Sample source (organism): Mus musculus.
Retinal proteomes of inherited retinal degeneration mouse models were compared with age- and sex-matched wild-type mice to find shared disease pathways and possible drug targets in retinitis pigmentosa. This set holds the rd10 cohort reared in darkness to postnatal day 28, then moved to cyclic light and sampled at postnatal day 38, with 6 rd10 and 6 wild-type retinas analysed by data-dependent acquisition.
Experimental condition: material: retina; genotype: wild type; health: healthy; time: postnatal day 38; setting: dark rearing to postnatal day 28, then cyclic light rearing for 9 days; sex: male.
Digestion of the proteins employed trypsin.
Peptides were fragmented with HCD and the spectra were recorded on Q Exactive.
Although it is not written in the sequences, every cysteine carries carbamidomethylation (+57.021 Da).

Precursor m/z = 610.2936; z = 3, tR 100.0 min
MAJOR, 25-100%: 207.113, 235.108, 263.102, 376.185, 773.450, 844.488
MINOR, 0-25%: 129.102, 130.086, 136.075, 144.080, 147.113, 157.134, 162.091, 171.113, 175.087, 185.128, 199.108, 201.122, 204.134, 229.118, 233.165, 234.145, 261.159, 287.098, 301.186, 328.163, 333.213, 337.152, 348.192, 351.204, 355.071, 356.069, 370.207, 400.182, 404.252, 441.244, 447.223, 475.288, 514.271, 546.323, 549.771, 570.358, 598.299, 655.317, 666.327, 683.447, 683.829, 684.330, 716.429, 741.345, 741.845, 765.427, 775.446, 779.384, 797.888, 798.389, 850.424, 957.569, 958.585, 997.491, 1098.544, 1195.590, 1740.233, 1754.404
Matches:
  SFLDGNPTFAHQYFGK - secure, 99%
Mods: none
Theoretical neutral mass: 1827.8580 Da
Matched intensity: 53%
Backbone bonds with an ion: 13 of 15
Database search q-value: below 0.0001
Source protein: Rod cGMP-specific 3',5'-cyclic phosphodiesterase subunit beta (Pde6b, P23440)
Precursor neutral mass: 1827.859 Da
Stretches of unproven order: S1-F2, H11-Q12
Peak labels: 207.113 a2 | 235.108 b2 | 598.299 y10++ | 233.165 int(FL-CO) | 1195.590 y10 | 798.389 y14++ iso1 | 741.845 y13++ iso1 | 850.424 y7 | 204.134 y2 | 229.118 int(LD) | 997.491 y8 | 741.345 y13++ | 779.384 y6 | 684.330 y12++ iso1 | 683.829 y12++ | 797.888 y14++ | 136.075 imm. Y | 147.113 y1 | 261.159 int(FL) | 1098.544 y9 | 129.102 y1-H2O | 351.204 y3 | 400.182 int(LDGN) | 201.122 int(LD-CO) | 287.098 int(DGN) | 171.113 int(PT-CO) | 348.192 b3 | 655.317 y11++ | 514.271 y4 | 549.771 y9++ | 199.108 int(PT) | 130.086 y1-NH3
Apparently also in the isolation window: DFLAGGIAAAVSK/2 at m/z 610.34, with 234.145 y2 | 263.102 b2 | 333.213 y3 | 376.185 b3 | 404.252 y4 | 447.223 b4 | 475.288 y5 | 546.323 y6 | 716.429 y8 | 773.450 y9 | 844.488 y10 | 957.569 y11